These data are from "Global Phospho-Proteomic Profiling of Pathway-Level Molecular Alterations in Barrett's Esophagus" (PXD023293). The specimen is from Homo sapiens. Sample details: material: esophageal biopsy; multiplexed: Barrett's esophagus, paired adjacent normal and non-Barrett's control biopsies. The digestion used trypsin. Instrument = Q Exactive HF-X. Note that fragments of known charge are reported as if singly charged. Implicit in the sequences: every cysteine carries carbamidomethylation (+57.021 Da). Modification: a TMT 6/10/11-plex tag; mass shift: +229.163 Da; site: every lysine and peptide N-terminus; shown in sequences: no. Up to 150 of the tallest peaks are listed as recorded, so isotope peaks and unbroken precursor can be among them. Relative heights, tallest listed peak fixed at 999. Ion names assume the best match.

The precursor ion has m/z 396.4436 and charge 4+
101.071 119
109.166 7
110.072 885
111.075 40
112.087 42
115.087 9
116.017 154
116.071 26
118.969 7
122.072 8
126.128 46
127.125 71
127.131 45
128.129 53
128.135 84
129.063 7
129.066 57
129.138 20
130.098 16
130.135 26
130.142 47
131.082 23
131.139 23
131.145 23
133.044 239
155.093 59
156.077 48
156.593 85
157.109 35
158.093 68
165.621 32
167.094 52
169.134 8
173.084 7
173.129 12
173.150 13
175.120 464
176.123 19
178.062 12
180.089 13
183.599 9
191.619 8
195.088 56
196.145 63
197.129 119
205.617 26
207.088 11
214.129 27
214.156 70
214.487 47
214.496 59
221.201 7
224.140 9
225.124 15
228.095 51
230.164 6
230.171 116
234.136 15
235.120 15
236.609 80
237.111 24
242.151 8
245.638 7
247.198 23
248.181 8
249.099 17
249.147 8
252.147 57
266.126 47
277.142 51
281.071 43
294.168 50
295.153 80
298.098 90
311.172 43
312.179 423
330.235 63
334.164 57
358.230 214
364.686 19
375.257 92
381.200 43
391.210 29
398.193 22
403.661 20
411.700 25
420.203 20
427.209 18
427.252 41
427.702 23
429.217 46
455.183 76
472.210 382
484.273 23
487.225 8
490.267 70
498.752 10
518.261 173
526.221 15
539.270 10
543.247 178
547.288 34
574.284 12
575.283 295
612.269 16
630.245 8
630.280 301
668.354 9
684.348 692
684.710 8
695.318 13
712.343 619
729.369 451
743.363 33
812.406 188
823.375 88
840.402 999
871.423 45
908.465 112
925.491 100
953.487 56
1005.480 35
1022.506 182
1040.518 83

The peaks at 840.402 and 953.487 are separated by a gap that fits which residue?
The gap equals 113.085 and corresponds to leucine or isoleucine (L/I), which has a residue mass of 113.084.

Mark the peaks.
175.120: y1 | 312.179: y2 | 156.593: y2 2+ | 472.210: y3 | 236.609: y3 2+ | 543.247: y4 | 630.280: y5 | 743.363: y6 | 871.423: y7 | 358.230: b1 | 518.261: b2 | 575.283: b3 | 712.343: b4 | 840.402: b5 | 953.487: b6 | 1040.518: b7 | 157.109: y1-H2O | 158.093: y1-NH3 | 294.168: y2-H2O | 295.153: y2-NH3 | 455.183: y3-NH3 | 228.095: y3-NH3 2+ | 526.221: y4-NH3 | 612.269: y5-H2O | 427.209: y7-H2O 2+ | 427.702: y7-NH3 2+ | 695.318: b4-NH3 | 823.375: b5-NH3 | 411.700: b5-H2O 2+ | 1022.506: b7-H2O | 330.235: a1 | 490.267: a2 | 547.288: a3 | 684.348: a4 | 812.406: a5 | 925.491: a6 | 167.094: int(GH-CO) | 195.088: int(GH) | 214.156: int(QI-CO) | 242.151: int(QI) | 266.126: int(HQ) | 298.098: int(CH) | 101.071: imm(Q) | 110.072: imm(H) | 112.087: imm(R-NH3) | 133.044: imm(C(cam)) | 230.171: cleaved tag | 126.128: reporter ion | 127.125: reporter ion | 127.131: reporter ion | 128.129: reporter ion | 128.135: reporter ion | 129.138: reporter ion | 130.135: reporter ion | 130.142: reporter ion | 131.139: reporter ion | 131.145: reporter ion | 111.075: imm(H) M+1 | 176.123: y1 M+1 | 237.111: y3 2+ M+1

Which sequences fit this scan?
1. QCGHQISACHR (confident)